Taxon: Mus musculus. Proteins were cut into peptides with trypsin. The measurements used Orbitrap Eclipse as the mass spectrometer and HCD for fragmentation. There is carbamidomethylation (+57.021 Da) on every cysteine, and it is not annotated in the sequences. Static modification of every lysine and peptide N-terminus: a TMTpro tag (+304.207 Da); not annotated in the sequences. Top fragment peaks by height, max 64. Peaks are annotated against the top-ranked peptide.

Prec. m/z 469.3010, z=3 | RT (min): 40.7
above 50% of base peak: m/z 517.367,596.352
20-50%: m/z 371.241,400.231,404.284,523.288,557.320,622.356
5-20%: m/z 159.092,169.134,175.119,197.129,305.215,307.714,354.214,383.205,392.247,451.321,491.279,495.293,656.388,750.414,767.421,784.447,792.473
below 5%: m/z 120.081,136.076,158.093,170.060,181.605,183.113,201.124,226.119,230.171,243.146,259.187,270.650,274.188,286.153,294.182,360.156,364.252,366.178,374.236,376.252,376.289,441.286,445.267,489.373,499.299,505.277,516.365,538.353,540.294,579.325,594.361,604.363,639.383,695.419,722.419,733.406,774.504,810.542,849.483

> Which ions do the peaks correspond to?
517.37 [b2]; 596.35 [y5]; 404.28 [b1]; 400.23 [y3]; 175.12 [y1]; 383.21 [y3-NH3]; 169.13 [PV-CO internal]; 792.47 [y7]; 197.13 [PV internal]; 305.22 [whole tag]; 226.12 [PQ internal]; 376.29 [a1]; 499.30 [y4]; 695.42 [y6]; 489.37 [a2]; 579.33 [y5-NH3]; 294.18 [PPV internal]; 158.09 [y1-NH3]; 810.54 [b5]; 445.27 [y8²⁺]; 286.15 [y2-NH3]

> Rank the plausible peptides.
1. VLPPVPVPQR, probability 99%

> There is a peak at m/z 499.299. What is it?
At m/z 499.299 the ion is y4, which denotes the last 4 residues (VPQR), charge 1+.

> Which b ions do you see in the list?
b1, b2 and b5.

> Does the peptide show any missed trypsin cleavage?
No missed cleavages.